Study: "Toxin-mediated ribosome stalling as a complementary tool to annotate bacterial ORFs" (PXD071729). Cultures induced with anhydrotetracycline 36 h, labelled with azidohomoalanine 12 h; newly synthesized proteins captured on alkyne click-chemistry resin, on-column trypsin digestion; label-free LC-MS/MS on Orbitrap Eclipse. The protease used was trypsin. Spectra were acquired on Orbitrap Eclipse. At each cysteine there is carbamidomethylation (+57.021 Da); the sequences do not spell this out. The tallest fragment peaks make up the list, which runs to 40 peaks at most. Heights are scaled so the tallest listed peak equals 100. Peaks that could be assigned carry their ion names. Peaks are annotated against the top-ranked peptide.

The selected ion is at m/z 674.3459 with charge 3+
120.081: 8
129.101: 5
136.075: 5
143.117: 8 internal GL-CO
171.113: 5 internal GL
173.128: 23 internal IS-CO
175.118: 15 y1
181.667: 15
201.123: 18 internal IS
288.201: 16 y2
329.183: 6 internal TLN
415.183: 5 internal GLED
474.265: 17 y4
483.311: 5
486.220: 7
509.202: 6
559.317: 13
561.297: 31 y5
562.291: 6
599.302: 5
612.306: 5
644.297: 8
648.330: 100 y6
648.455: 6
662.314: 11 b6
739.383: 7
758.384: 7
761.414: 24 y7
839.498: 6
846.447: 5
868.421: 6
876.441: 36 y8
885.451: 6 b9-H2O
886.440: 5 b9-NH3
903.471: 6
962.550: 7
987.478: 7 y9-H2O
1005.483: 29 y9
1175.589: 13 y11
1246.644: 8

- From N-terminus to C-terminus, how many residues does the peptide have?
  19 residues long.

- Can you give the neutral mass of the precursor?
  Computed: 2020.016 Da. Method: (m/z − 1.00728) × 3.

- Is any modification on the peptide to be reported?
  None to report.

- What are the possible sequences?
  TTTLNMIAGLEDISSGELR 99%

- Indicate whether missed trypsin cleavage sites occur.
  The peptide contains none.

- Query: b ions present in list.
  b6.

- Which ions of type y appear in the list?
  y1, y2, y4, y5, y6, y7, y8, y9 and y11.